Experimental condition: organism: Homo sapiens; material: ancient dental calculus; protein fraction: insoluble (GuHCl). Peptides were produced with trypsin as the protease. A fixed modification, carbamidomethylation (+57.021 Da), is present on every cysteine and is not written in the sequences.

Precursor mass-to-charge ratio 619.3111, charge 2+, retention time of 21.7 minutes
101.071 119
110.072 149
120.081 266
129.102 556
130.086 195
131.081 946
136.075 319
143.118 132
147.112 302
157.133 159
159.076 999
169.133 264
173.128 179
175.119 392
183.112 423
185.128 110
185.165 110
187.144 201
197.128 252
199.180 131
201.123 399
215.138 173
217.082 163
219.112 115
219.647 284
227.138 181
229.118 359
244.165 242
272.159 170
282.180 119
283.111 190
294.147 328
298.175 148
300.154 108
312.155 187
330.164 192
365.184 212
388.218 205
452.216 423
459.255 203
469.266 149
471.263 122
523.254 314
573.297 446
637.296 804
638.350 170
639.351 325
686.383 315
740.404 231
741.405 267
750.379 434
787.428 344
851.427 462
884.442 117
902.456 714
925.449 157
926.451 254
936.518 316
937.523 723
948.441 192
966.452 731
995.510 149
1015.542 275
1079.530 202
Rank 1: SALDTLNASAM[Oxidation]K
How sure: confident
Calculated monoisotopic mass: 1236.6020 Da | Bond coverage: 10 of 11 | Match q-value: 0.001 | Precursor neutral mass: 1236.608 Da | Order not fixed by the main ion series: S1-A2
Labelled peaks: b(2) (159.076) | a(2) (131.081) | y(6) (637.296) | y(9) (966.452) | y(9)-64 (902.456) | y(1)-18 (129.102) | y(8) (851.427) | y(6)-64 (573.297) | y(7) (750.379) | y(4) (452.216) | y(8)-64 (787.428) | y(2) (294.147) | y(7)-64 (686.383) | y(5) (523.254) | y(1) (147.112) | y(10)-64 (1015.542) | b(10)-18 (926.451) | a(3) (244.165) | y(3) (365.184) | y(4)-64 (388.218) | y(5)-64 (459.255) | y(10) (1079.530) | y(1)-17 (130.086) | internal LDT (330.164) | y(9)-18 (948.441) | internal LDT-18 (312.155) | b(3) (272.159) | internal ALD (300.154)